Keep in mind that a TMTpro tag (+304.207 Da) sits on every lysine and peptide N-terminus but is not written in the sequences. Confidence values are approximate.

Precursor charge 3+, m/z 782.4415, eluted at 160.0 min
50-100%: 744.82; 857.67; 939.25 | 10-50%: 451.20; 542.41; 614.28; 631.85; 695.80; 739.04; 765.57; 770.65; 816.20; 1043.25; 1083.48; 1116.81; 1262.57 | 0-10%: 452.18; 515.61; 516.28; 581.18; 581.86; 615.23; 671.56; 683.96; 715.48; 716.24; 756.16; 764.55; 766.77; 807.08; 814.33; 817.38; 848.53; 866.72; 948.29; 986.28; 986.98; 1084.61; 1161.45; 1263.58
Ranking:
* EVIDASELTPAVTTYK, fairly confident, 90%
Chemical formula: C93[13C]14H175N19[15N]4O34
Theoretical neutral mass: 2344.3023 Da
Mass error: +0.2 ppm
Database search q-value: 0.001
Organism: Streptococcus sp.
Neutral mass: 2344.303 Da
Cleavage: one end was not made by the enzyme
Fragment annotation: 451.20 y1, 452.18 y1 isotope, 542.41 y7 2+, 581.18 b8 2+, 614.28 y2, 615.23 y2 isotope, 631.85 b9 2+, 715.48 y3 or b11 2+, 765.57 b12 2+, 814.33 b5-H2O, 816.20 b13 2+ or y4, 857.67 b14-H2O 2+, 1083.48 y7, 1084.61 y7 isotope, 1161.45 b8, 1262.57 b9, 1263.58 b9 isotope

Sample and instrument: The analysed material came from Mus musculus. The sample: strain: E14 embryonic stem cells, DPY30-mAID; material: cells; extract: immunoprecipitate; mixed conditions: vehicle (DMSO) 0 h and auxin 8 h; anti-RNA polymerase II and IgG control pull-downs. Protein cleavage by trypsin. Fragmentation was carried out by CID, with Orbitrap Fusion Lumos as the instrument. MS2 resolution: low (0.5 m/z tolerance).